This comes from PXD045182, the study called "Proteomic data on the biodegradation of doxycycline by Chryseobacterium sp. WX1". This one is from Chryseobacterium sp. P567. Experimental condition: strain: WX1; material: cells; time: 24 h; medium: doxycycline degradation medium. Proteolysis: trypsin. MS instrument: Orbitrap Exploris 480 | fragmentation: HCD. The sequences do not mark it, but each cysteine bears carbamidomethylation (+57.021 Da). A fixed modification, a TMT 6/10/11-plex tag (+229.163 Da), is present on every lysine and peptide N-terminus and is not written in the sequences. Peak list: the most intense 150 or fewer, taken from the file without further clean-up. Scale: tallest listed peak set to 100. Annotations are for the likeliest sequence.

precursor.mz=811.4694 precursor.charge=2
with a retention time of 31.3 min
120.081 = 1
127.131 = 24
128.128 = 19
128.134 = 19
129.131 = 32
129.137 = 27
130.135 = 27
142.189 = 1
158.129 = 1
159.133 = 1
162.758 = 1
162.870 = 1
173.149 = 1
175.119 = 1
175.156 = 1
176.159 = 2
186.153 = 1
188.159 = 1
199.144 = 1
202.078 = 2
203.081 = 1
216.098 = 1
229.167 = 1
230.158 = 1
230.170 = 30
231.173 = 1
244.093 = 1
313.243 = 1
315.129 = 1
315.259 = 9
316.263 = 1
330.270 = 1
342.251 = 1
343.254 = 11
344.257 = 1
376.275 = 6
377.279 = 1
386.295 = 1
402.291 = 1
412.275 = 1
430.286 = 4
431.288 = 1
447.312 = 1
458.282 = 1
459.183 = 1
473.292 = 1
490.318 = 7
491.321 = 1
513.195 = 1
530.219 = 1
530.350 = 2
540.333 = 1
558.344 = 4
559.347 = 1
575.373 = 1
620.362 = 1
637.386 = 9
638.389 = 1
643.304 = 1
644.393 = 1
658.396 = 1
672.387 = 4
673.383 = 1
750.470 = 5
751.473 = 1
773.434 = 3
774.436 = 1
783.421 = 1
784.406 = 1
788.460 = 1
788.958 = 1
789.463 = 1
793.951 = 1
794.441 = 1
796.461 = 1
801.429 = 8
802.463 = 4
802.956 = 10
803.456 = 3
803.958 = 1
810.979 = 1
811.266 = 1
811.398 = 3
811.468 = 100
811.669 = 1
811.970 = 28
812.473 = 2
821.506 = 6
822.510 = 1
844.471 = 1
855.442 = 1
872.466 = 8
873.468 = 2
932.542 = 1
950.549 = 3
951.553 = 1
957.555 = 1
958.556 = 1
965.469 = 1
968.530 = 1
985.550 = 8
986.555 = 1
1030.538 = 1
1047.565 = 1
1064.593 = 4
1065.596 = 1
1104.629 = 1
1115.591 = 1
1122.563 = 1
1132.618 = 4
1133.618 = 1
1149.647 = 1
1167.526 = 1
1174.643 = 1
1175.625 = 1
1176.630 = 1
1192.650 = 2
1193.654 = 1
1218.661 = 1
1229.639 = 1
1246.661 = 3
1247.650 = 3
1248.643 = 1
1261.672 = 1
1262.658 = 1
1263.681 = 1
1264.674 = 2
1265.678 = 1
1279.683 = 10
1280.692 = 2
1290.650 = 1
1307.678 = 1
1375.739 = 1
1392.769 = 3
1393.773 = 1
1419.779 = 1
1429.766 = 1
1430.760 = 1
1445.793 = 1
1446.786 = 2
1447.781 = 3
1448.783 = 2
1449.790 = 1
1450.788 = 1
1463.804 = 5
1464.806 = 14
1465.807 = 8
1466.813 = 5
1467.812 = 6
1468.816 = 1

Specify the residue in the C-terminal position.
Lysine (K).

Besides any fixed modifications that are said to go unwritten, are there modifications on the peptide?
The answer is no.

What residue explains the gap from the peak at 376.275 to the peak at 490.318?
The gap amounts to 114.043; the matching residue is asparagine (N) at residue mass 114.043.

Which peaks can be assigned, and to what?
y1 +K at 376.275, y2 +N at 490.318, y3 +F at 637.386, y4 +L at 750.470, y5 +A at 821.506, y6 +E at 950.549, y7 +N at 1064.593, y8 +Q at 1192.650, y9 +S at 1279.683, b1 +I at 343.254, b2 +S at 430.286, b3 +Q at 558.344, b4 +N at 672.387, b5 +E at 801.429, b6 +A at 872.466, b7 +L at 985.550, b8 +F at 1132.618, b9 +N at 1246.661, y2-NH3 at 473.292, y3-NH3 at 620.362, y6-H2O at 932.542, y7-NH3 at 1047.565, y8-H2O at 1174.643, y8-NH3 at 1175.625, y9-H2O at 1261.672, y9-NH3 at 1262.658, b2-H2O at 412.275, b3-H2O at 540.333, b5-H2O at 783.421, b5-NH3 at 784.406, b6-NH3 at 855.442, b7-NH3 at 968.530, b8-NH3 at 1115.591, b9-NH3 at 1229.639, a1 at 315.259, a2 at 402.291, a3 at 530.350, a4 at 644.393, a5 at 773.434, a6 at 844.471, a7 at 957.555, a8 at 1104.629, a9 at 1218.661, prec-H2O^2+ at 802.463, prec-NH3^2+ at 802.956, prec^2+ at 811.468, int(SQ) at 216.098, int(NE) at 244.093, int(NEA) at 315.129, int(SQNE) at 459.183, immonium F at 120.081, intact tag at 230.170, tag reporter at 127.131, tag reporter at 128.128, tag reporter at 128.134, tag reporter at 129.131, tag reporter at 129.137, tag reporter at 130.135, intact tag M+1 at 231.173, a1 M+1 at 316.263, b1 M+1 at 344.257, y1 M+1 at 377.279, b2 M+1 at 431.288, y2 M+1 at 491.321, b3 M+1 at 559.347, y3 M+1 at 638.389, y4 M+1 at 751.473, a5 M+1 at 774.436, prec-NH3^2+ M+1 at 803.456, prec-NH3^2+ M+2 at 803.958, prec^2+ M+1 at 811.970, prec^2+ M+2 at 812.473, y5 M+1 at 822.510, b6 M+1 at 873.468, y6 M+1 at 951.553, a7 M+1 at 958.556, b7 M+1 at 986.555, y7 M+1 at 1065.596, b8 M+1 at 1133.618, y8-NH3 M+1 at 1176.630, y8 M+1 at 1193.654, y9 M+1 at 1280.692

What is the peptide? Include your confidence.
ISQNEALFNK
Confidence in the match: 0.99

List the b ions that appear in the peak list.
b1, b2, b3, b4, b5, b6, b7, b8 and b9.